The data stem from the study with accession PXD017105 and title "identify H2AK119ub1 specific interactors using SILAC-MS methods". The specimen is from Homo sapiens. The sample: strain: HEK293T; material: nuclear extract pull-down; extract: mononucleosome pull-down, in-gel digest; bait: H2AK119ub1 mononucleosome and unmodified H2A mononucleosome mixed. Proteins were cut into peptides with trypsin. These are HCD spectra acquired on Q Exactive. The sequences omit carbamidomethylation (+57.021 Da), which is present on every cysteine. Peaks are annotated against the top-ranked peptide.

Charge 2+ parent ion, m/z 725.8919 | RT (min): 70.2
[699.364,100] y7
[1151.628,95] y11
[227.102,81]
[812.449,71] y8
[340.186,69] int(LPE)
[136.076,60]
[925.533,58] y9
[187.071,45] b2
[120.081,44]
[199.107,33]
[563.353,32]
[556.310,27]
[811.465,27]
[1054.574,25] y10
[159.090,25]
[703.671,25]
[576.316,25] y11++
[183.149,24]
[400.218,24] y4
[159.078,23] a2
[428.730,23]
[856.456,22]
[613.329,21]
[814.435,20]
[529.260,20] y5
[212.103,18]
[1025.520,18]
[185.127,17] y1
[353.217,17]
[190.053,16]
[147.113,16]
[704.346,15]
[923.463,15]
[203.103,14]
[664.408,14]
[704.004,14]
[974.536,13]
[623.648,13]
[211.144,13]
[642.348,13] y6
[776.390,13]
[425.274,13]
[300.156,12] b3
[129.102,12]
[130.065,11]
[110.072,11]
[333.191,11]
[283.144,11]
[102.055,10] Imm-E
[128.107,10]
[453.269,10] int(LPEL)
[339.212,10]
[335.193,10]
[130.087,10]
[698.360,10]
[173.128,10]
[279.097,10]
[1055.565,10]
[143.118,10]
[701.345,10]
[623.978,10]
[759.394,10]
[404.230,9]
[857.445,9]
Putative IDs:
#1 DALPELLGLEAGSR[Label:13C(6)15N(4)]: almost certain
Chemical formula: C56[13C]6H105N13[15N]4O22 | Precursor mass error: -0.7 ppm | Matched intensity: 41% | Cleavages seen: 10 of 13 | Protein match: Ribosome biogenesis protein SLX9 homolog (SLX9, Q9NSI2) | Location: 149-162 | Species: Homo sapiens | Residues whose order the peaks leave open: D1-A2, A11-S13